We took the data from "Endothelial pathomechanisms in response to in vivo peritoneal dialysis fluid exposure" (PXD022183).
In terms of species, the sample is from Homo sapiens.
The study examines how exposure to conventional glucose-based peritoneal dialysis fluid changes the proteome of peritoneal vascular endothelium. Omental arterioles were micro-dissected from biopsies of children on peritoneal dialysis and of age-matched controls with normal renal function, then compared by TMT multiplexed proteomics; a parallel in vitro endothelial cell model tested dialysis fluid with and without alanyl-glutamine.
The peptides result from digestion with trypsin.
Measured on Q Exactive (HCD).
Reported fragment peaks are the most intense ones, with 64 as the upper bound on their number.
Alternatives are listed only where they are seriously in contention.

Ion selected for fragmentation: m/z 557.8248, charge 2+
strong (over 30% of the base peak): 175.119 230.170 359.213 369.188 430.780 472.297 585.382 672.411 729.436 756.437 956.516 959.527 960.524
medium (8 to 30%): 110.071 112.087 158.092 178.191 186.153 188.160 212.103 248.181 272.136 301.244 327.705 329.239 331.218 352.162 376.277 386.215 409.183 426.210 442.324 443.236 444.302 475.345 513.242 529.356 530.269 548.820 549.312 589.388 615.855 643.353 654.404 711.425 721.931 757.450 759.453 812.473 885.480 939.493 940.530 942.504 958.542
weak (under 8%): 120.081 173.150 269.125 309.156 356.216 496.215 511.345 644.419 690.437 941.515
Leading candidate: [TMT6plex]-ELLSGPNR
Conf.: 0.99
Mods: a TMT 6/10/11-plex tag on the N-terminus
Theoretical neutral mass: 1113.6345 Da
Precursor mass error: +0.5 ppm
Protein match: Phosphoglucomutase-1 (PGM1, P36871)
Protein positions: 210-217
Species: Homo sapiens
Order taken from the database: P6-N7
Fragment ions: 175.119 -> y1 +R, 386.215 -> y3 +PN, 443.236 -> y4 +G, 530.269 -> y5 +S, 643.353 -> y6 +L, 756.437 -> y7 +L, 359.213 -> b1 +[TMT6plex]-E, 472.297 -> b2 +L, 585.382 -> b3 +L, 672.411 -> b4 +S, 729.436 -> b5 +G, 940.530 -> b7 +PN, 158.092 -> y1-NH3, 272.136 -> y2-NH3, 369.188 -> y3-NH3, 426.210 -> y4-NH3, 513.242 -> y5-NH3, 654.404 -> b4-H2O, 711.425 -> b5-H2O, 331.218 -> a1, 444.302 -> a2, 644.419 -> a4, 548.820 -> p-H2O(2+), 549.312 -> p-NH3(2+), 212.103 -> PN internal, 269.125 -> GPN internal, 112.087 -> imm(R-NH3), 230.170 -> whole tag